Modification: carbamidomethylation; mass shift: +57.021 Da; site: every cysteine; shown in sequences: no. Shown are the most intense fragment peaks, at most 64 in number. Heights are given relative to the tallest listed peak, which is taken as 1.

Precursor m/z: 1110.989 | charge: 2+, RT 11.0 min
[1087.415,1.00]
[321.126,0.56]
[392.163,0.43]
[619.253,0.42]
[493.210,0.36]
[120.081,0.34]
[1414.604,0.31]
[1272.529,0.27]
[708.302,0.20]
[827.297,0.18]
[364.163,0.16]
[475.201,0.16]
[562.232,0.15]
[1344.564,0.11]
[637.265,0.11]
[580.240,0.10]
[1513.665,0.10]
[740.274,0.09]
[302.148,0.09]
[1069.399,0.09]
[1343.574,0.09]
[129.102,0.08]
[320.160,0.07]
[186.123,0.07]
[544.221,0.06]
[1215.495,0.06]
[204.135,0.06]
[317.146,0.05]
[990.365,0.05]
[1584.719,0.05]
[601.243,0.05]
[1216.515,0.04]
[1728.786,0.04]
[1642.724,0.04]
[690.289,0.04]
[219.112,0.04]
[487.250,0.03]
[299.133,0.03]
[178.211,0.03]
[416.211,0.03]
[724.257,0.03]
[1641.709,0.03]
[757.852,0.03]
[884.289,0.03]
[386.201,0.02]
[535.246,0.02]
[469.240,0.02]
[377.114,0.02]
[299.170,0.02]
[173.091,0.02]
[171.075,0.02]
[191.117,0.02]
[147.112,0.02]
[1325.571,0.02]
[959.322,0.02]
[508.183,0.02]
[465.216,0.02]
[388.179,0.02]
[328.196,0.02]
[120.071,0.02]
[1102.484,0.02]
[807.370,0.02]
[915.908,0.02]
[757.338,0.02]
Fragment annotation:
147.112: y1 +K
204.135: y2 +G
364.163: y3 +C
740.274: y6 +CSE
827.297: y7 +S
990.365: y8 +Y
1087.415: y9 +P
1215.495: y10 +K
1272.529: y11 +G
1343.574: y12 +A
1414.604: y13 +A
1513.665: y14 +V
757.338: y14^2
1584.719: y15 +A
321.126: b2 +(+42.01)-MF
392.163: b3 +A
493.210: b4 +T
580.240: b5 +S
637.265: b6 +G
708.302: b7 +A
807.370: b8 +V
1641.709: b16
1728.786: b17 +S
129.102: y1-18
186.123: y2-18
1069.399: y9-18
1325.571: y12-18
475.201: b4-18
562.232: b5-18
619.253: b6-18
690.289: b7-18
465.216: a4
1102.484: prec-17^2
173.091: internal AT
191.117: internal FA-28
219.112: internal FA
299.170: internal GAVA
302.148: internal FAT-18
317.146: internal ATSG
320.160: internal FAT
328.196: internal AAGK
377.114: internal CSE
508.183: internal PYSC
724.257: internal PYSCSE
120.081: imm(F)
1642.724: b16 M+1
Rank 1: (+42.01)-MFATSGAVAAGKPYSCSECGK
ID confidence: very high, 99%
Molecular formula: C93H145N25O32S3 | Order taken from the database: M1-F2

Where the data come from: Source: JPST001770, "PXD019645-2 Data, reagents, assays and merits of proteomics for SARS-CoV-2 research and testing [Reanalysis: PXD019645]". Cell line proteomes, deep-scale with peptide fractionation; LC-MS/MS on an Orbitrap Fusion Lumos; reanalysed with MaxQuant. Protease used: trypsin. Spectrometer: Orbitrap Fusion Lumos.